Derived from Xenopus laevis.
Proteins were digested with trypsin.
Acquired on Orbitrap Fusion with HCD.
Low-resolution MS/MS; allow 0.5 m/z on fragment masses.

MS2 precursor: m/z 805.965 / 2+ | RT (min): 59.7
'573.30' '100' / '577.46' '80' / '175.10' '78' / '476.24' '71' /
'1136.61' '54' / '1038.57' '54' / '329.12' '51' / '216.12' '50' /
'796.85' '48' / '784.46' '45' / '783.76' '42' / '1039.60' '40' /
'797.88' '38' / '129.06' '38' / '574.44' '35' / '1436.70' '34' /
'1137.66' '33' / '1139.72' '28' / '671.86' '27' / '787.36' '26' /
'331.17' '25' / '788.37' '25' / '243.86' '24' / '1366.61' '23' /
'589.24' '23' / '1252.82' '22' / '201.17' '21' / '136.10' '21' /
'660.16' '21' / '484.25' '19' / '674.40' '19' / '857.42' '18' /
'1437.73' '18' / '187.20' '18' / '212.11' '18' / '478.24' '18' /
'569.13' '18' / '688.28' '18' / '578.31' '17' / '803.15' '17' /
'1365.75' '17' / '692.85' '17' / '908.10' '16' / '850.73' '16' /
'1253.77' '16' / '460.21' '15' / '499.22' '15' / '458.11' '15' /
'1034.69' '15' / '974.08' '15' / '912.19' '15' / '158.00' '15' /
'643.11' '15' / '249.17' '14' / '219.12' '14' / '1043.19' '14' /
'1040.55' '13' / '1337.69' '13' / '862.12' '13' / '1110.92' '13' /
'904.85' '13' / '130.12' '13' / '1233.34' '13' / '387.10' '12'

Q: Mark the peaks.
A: 175.10 is y1 | 573.30 is y5 | 688.28 is y6 | 787.36 is y7 | 577.46 is y10^2 | 216.12 is b2 | 329.12 is b3 | 458.11 is b4 | 1038.57 is b9 | 1139.72 is b10 | 1252.82 is b11 | 1365.75 is b12 | 1436.70 is b13 | 158.00 is y1-17 | 796.85 is prec-18^2 | 574.44 is y5 iso1 | 1039.60 is b9 iso1 | 1253.77 is b11 iso1 | 1437.73 is b13 iso1

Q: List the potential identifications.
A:
1. TNIEPLRVDTLIAR, probability 99%

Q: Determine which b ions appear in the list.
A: b2, b3, b4, b9, b10, b11, b12 and b13.